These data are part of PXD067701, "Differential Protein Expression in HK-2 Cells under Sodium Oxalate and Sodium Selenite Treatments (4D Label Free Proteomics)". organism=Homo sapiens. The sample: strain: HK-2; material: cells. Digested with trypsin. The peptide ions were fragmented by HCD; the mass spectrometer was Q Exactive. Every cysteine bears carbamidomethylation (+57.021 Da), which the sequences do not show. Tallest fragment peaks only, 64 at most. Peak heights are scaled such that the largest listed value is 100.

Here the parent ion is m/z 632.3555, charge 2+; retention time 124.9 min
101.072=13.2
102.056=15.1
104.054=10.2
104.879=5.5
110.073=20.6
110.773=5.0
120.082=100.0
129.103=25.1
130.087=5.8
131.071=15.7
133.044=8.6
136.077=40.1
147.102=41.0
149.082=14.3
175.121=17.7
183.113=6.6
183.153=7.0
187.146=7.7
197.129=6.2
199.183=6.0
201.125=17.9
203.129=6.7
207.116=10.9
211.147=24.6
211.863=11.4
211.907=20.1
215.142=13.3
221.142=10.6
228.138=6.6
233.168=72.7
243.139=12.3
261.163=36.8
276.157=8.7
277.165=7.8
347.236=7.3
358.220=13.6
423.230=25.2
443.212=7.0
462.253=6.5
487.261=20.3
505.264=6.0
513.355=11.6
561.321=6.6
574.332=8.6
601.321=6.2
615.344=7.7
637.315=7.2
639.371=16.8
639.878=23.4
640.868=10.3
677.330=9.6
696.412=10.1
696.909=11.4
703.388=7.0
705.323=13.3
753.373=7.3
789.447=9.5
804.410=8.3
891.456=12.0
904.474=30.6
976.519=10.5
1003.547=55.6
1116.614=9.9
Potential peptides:
- FLVDDLVDSLK 99%
Monoisotopic mass: 1262.6758 Da; Matched intensity: 37%; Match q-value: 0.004; Organism: Homo sapiens; Observed mass: 1262.696 Da; Cleavage: one end was not made by the enzyme; Stretches of unproven order: D5-L6, S9-K11
Labelled peaks:
101.072=13.2 (n/a)
102.056=15.1 (n/a)
104.054=10.2 (n/a)
104.879=5.5 (n/a)
110.073=20.6 (n/a)
110.773=5.0 (n/a)
120.082=100.0 (immonium F)
129.103=25.1 (y1-H2O)
130.087=5.8 (y1-NH3)
131.071=15.7 (n/a)
133.044=8.6 (n/a)
136.077=40.1 (n/a)
147.102=41.0 (n/a)
149.082=14.3 (n/a)
175.121=17.7 (n/a)
183.113=6.6 (n/a)
183.153=7.0 (n/a)
187.146=7.7 (n/a)
197.129=6.2 (n/a)
199.183=6.0 (n/a)
201.125=17.9 (n/a)
203.129=6.7 (n/a)
207.116=10.9 (n/a)
211.147=24.6 (n/a)
211.863=11.4 (n/a)
211.907=20.1 (n/a)
215.142=13.3 (n/a)
221.142=10.6 (n/a)
228.138=6.6 (n/a)
233.168=72.7 (a2)
243.139=12.3 (n/a)
261.163=36.8 (b2)
276.157=8.7 (n/a)
277.165=7.8 (n/a)
347.236=7.3 (y3)
358.220=13.6 (n/a)
423.230=25.2 (n/a)
443.212=7.0 (n/a)
462.253=6.5 (y4)
487.261=20.3 (n/a)
505.264=6.0 (n/a)
513.355=11.6 (n/a)
561.321=6.6 (y5)
574.332=8.6 (n/a)
601.321=6.2 (n/a)
615.344=7.7 (n/a)
637.315=7.2 (n/a)
639.371=16.8 (n/a)
639.878=23.4 (n/a)
640.868=10.3 (n/a)
677.330=9.6 (n/a)
696.412=10.1 (n/a)
696.909=11.4 (n/a)
703.388=7.0 (b6)
705.323=13.3 (n/a)
753.373=7.3 (n/a)
789.447=9.5 (y7)
804.410=8.3 (n/a)
891.456=12.0 (n/a)
904.474=30.6 (y8)
976.519=10.5 (n/a)
1003.547=55.6 (y9)
1116.614=9.9 (y10)